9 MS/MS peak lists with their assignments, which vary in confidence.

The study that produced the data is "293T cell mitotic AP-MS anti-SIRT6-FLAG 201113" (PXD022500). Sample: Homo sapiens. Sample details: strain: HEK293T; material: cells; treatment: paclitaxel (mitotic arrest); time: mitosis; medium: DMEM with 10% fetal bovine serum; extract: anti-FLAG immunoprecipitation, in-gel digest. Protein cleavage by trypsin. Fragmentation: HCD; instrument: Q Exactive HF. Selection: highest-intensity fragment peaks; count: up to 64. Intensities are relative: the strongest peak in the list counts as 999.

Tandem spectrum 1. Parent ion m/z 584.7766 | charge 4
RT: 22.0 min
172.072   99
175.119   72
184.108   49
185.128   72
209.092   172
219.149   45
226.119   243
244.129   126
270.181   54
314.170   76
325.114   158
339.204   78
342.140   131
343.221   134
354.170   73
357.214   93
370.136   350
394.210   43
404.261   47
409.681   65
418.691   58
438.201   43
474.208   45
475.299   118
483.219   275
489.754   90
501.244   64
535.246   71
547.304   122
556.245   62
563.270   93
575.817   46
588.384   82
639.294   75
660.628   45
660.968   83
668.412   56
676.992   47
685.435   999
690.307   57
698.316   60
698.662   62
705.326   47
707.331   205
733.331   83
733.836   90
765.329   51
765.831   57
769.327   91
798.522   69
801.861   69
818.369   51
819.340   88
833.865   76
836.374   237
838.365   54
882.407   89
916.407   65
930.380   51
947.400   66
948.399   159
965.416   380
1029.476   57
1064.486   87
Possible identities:
- DKLAELHGNMFVEEC(cam)AK(cam)C(cam)K (0.15)
- DKLAELHGNM(cam)FVEEC(cam)AKC(cam)K (0.10)
- DKLAELHGNMFVE(cam)EC(cam)AKC(cam)K (0.05)
- DKLAELHGNMFVEE(cam)C(cam)AKC(cam)K (0.05)
Ions assigned for the leading candidate: b2-18 at 226.119, b2 at 244.129, b3-18 at 339.204, b3 at 357.214, b9^2 at 489.754, y13^3 at 556.245, y16^3 at 660.628, y16^3 M+1 at 660.968, y17^3 at 698.316, y12^2 at 765.329, y12^2 M+1 at 765.831, y13^2 at 833.865

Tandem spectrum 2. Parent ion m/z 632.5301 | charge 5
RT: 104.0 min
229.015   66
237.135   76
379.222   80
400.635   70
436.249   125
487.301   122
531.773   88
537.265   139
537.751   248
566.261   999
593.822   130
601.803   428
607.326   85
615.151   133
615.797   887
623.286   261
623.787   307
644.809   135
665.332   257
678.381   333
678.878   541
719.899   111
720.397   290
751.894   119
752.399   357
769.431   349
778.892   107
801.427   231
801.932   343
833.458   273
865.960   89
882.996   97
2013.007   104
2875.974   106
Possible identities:
- HVDAHATLNDGVVVQVM(ox)GLLSN(deam)NNQALRR (0.70)
- HVDAHATLNDGVVVQVM(ox)GLLSNN(deam)NQALRR (0.15)
Ions assigned for the leading candidate: b2 at 237.135, y6^2 at 379.222, y7^2 at 436.249, y9^2 at 537.265, b10^2 at 537.751, b11^2 at 566.261, y10^2 at 593.822, b12^2 at 615.797, b13^2 at 665.332, y12^2 at 678.878, y13^2 at 752.399, b15^2 at 778.892, y14^2 at 801.932, y15^2 at 865.960

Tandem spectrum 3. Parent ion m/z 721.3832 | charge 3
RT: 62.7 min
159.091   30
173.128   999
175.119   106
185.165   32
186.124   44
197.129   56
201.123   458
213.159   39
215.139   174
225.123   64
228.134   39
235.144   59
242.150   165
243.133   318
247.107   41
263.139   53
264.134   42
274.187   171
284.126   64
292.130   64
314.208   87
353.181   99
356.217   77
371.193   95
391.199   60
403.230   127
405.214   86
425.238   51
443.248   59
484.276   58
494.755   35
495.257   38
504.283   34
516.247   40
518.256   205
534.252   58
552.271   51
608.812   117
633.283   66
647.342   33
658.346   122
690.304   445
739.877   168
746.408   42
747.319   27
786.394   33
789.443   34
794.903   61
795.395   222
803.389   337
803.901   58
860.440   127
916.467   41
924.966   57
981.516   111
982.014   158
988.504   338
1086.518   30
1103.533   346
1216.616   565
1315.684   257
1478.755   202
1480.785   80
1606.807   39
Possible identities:
- TVLELQYVLDK(cam)LGDDEVR (0.75)
Ions assigned: a2 at 173.128, y1 at 175.119, int. VL-28 at 185.165, b2 at 201.123, int. VL at 213.159, int. LE-28 at 215.139, int. LE-18 at 225.123, int. YV-28 at 235.144, int. LQ at 242.150, int. LE at 243.133, int. YV at 263.139, int. QY-28 at 264.134, y2 at 274.187, int. QY at 292.130, b3 at 314.208, int. ELQ-18 at 353.181, int. LEL at 356.217, int. ELQ at 371.193, int. QYV at 391.199, y3 at 403.230, int. LQY at 405.214, b4-18 at 425.238, b4 at 443.248, int. LELQ at 484.276, y8^2 at 494.755, y8^2 M+1 at 495.257, int. LQYV at 504.283, y4 at 518.256, int. ELQY at 534.252, y9^2 at 552.271, y10^2 at 608.812, y5 at 633.283, y11^2 at 658.346, y6 at 690.304, y12^2 at 739.877, y13-18^2 at 794.903, y13-17^2 at 795.395, y7 at 803.389, y13^2 at 803.901, y14^2 at 860.440, y15^2 at 924.966, y16^2 at 981.516, y16^2 M+1 at 982.014, y8 at 988.504, y9 at 1103.533, y10 at 1216.616, y11 at 1315.684, y12 at 1478.755, y13 at 1606.807

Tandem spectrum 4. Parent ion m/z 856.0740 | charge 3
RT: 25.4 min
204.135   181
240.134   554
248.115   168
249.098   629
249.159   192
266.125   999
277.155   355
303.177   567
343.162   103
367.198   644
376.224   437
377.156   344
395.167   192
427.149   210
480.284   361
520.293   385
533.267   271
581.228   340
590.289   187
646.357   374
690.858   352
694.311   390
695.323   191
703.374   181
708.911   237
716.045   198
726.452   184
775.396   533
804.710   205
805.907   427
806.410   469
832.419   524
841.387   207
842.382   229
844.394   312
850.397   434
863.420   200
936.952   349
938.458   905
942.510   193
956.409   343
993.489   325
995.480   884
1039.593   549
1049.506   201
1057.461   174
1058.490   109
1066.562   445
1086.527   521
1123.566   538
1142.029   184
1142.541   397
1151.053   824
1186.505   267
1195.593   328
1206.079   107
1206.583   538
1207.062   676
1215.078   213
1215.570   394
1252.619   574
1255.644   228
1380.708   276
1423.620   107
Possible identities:
- HQEGEIFDTEK(cam)EKYEITEQR (0.25)
- HQEGEIFDTEKEK(cam)YEITEQR (0.20)
- HQEGEIFDTEKEKYEITE(cam)QR (0.10)
- HQEGEIFDTEKE(cam)KYEITEQR (0.10)
Ions assigned for the leading candidate: b2-18 at 248.115, b2-17 at 249.098, b2 at 266.125, y2 at 303.177, b3-18 at 377.156, b3 at 395.167, y4 at 533.267, b5 at 581.228, y5 at 646.357, y10^2 at 690.858, b6 at 694.311, y6 at 775.396, y12^2 at 805.907, y12^2 M+1 at 806.410, b7 at 841.387, prec-17^3 at 850.397, y13^2 at 863.420, y14^2 at 936.952, y7 at 938.458, b8 at 956.409, y15^2 at 993.489, b9 at 1057.461, y8 at 1066.562, y17^2 at 1086.527, y18-18^2 at 1142.029, y18-17^2 at 1142.541, y18^2 at 1151.053, b10 at 1186.505, y9 at 1195.593, y19-18^2 at 1206.079, y19^2 at 1215.078, y19^2 M+1 at 1215.570, y10 at 1380.708

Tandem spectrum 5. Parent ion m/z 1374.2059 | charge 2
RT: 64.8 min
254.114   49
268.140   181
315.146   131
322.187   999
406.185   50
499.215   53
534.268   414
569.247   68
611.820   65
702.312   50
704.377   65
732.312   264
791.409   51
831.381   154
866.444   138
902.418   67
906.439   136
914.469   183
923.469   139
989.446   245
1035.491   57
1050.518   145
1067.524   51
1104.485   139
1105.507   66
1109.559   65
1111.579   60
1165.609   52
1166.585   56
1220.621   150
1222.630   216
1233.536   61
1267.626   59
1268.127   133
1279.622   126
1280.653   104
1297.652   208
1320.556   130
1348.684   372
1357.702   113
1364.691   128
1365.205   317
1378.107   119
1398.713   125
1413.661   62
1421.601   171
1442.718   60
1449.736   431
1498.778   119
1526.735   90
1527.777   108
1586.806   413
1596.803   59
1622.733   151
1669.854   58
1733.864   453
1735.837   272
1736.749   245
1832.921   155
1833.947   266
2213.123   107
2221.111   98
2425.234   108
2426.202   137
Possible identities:
- LVWQSS(fo)SVVFHTGAGISTASGIPDFR (0.40)
- LVWQSSS(fo)VVFHTGAGISTASGIPDFR (0.40)
- LVWQS(fo)SSVVFHTGAGISTASGIPDFR (0.10)
Ions assigned for the leading candidate: int. WQ at 315.146, y2 at 322.187, y4 at 534.268, y6 at 704.377, y7 at 791.409, y10 at 1050.518, y21^2 at 1067.524, y23-17^2 at 1166.585, y12 at 1220.621, y24^2 at 1268.127, b11-18 at 1280.653, y14 at 1348.684, prec-18^2 at 1365.205, y15 at 1449.736, b14 at 1527.777, y16 at 1586.806, y17 at 1733.864, y18 at 1832.921, y22 at 2221.111, b24 at 2426.202

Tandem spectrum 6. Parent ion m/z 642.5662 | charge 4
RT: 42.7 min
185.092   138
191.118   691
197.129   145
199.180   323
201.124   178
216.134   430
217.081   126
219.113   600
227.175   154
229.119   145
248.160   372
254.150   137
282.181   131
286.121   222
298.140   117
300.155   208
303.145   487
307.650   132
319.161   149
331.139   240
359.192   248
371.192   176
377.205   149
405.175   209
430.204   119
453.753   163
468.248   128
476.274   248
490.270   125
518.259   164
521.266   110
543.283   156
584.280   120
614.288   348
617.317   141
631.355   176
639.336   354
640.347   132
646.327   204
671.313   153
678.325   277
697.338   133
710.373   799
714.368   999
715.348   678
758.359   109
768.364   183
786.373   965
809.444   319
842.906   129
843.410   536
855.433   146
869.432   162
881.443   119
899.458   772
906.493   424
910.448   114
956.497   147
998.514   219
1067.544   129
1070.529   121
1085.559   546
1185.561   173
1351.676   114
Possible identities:
- (cam)-SWASLFHDSKPSSSSPVAYVETK (0.30)
Ions assigned: y2 at 248.160, a2 at 303.145, b2 at 331.139, y3-18 at 359.192, int. SSPV at 371.192, y3 at 377.205, y8^2 at 453.753, y4 at 476.274, b5-18 at 584.280, y5 at 639.336, y6 at 710.373, y7 at 809.444, y8 at 906.493, y13 at 1351.676

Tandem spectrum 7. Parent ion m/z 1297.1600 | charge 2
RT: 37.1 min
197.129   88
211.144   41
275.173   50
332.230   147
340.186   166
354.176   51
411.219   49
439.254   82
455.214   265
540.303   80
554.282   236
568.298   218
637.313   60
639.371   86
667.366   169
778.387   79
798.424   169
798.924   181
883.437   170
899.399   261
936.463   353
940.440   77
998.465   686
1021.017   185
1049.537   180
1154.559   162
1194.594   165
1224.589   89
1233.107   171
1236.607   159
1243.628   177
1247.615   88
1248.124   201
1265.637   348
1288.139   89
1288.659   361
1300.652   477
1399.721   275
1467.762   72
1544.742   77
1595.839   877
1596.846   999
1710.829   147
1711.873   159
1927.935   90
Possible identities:
- VPLEDLSEDPVVGH(cam)LGTSTEEGKK (0.90)
Ions assigned: b2 at 197.129, int. PL at 211.144, y3 at 332.230, int. PLE at 340.186, b4 at 439.254, int. PLED at 455.214, b5 at 554.282, int. PLEDL at 568.298, a6 at 639.371, b6 at 667.366, y7 at 778.387, y15^2 at 798.424, y15^2 M+1 at 798.924, b8 at 883.437, y9 at 936.463, b9 at 998.465, y10 at 1049.537, b11 at 1194.594, y11 at 1243.628, y23^2 at 1247.615, y23^2 M+1 at 1248.124, prec-18^2 at 1288.139, prec-17^2 at 1288.659, y12 at 1300.652, y13 at 1399.721, b14 at 1544.742, y15 at 1595.839, y15 M+1 at 1596.846

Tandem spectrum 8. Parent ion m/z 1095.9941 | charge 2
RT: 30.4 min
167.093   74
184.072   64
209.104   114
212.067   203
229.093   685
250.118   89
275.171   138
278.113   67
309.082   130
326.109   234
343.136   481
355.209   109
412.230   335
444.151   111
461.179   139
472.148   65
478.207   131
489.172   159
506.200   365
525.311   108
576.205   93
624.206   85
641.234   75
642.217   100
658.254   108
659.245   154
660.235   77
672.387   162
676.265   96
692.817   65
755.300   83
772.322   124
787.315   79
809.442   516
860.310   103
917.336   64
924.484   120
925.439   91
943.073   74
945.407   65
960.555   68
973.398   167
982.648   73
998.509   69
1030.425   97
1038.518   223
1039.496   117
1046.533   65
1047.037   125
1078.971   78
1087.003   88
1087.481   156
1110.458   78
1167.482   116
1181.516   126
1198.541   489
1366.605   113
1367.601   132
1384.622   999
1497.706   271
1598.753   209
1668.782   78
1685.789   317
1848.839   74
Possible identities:
- NNNYSTIWC(cam)NDHFIHAK(cam) (0.25)
- NNNYSTIWC(cam)NDHFIH(cam)AK (0.25)
Ions assigned for the leading candidate: int. HA at 209.104, b2-17 at 212.067, b2 at 229.093, int. NY-28 at 250.118, y2 at 275.171, int. NY at 278.113, b3-17 at 326.109, b3 at 343.136, y3 at 412.230, a4 at 478.207, b4-17 at 489.172, b4 at 506.200, y4 at 525.311, b5-17 at 576.205, y5 at 672.387, b6-18 at 676.265, y10^2 at 692.817, y6 at 809.442, y8 at 1038.518, prec-17^2 at 1087.481, y9-17 at 1181.516, y9 at 1198.541, y10-18 at 1366.605, y10-17 at 1367.601, y10 at 1384.622, y11 at 1497.706, y12 at 1598.753, y13 at 1685.789, y14 at 1848.839

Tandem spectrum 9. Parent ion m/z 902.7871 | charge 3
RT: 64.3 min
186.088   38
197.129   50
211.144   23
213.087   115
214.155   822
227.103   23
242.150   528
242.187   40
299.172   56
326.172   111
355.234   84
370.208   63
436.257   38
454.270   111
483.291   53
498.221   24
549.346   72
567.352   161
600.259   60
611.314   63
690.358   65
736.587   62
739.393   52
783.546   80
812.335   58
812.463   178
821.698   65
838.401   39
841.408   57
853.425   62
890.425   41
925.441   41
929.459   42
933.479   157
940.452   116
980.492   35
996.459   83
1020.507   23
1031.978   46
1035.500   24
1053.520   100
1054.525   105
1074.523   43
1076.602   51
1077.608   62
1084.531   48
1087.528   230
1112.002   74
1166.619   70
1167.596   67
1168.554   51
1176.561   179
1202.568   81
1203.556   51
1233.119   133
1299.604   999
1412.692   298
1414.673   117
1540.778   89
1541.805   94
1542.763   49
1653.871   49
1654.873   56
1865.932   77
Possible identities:
- (cam)-ALIGQEGDPDLKLPDFSYC(cam)ILER (0.70)
Ions assigned: int. GQ at 186.088, int. LP at 211.144, int. DP at 213.087, a2 at 214.155, b2 at 242.150, int. LK at 242.187, int. IGQ at 299.172, int. PDL at 326.172, b3 at 355.234, int. PDLKL at 567.352, y5 at 690.358, b8 at 841.408, y6 at 853.425, y15^2 at 933.479, y7 at 940.452, y8 at 1087.528, y20^2 at 1176.561, y9 at 1202.568, y21^2 at 1233.119, y10 at 1299.604, y11 at 1412.692, y12 at 1540.778, y13 at 1653.871, y13 M+1 at 1654.873, y15 at 1865.932